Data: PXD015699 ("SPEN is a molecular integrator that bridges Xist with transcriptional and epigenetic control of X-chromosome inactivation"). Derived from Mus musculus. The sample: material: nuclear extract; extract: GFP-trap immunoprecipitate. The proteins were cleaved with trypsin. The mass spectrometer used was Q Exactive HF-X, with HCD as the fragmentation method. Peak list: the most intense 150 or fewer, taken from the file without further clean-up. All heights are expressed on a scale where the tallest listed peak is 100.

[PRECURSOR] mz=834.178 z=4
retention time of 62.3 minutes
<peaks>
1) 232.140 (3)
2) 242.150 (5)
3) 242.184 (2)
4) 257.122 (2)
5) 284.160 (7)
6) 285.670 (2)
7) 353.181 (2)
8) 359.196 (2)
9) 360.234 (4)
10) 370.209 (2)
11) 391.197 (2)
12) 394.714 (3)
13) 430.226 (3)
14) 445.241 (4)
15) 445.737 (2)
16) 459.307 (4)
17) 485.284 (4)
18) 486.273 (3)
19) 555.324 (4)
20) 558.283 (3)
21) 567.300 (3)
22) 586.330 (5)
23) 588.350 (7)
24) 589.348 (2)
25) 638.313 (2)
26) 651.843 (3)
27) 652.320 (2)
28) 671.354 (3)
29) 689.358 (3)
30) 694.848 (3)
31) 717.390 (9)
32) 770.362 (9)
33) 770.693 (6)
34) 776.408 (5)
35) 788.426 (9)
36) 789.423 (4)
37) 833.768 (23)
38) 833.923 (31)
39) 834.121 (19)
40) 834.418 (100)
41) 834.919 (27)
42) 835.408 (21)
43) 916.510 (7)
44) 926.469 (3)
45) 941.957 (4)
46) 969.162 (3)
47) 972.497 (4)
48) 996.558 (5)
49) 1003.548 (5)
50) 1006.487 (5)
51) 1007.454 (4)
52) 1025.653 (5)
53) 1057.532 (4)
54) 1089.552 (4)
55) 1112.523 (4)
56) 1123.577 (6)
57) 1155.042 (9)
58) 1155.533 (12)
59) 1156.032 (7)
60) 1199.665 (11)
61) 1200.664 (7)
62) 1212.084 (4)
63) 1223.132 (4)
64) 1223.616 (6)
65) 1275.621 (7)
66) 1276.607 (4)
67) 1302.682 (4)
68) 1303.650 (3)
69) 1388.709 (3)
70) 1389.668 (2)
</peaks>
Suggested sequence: STLQQLLKLPQEEGDHQIADAETAEEVKGR
ID confidence: high, 90%
PTMs: none | Calculated monoisotopic mass: 3332.6848 Da | Matched intensity: 26% | Source protein: Condensin complex subunit 1 (Ncapd2, Q8K2Z4) | Neutral mass: 3332.683 Da
Explained peaks: y2 = 232.140; LQ internal = 242.150; LK internal = 242.184; b3-H2O = 284.160; y5-H2O++ = 285.670; y6++ = 359.196; y3 = 360.234; LQQ internal = 370.209; y7++ = 394.714; b4 = 430.226; y8++ = 445.241; y4 = 459.307; b5 = 558.283; y5 = 588.350; y5 iso1 = 589.348; y12++ = 638.313; y18+++ = 652.320; y13++ = 694.848; y6 = 717.390; y21+++ = 770.362; y21+++ iso1 = 770.693; y7 = 788.426; y7 iso1 = 789.423; b9 = 1025.653; y10 = 1089.552; y21++ = 1155.042; b22++ = 1223.132; y12 = 1275.621; y13 = 1388.709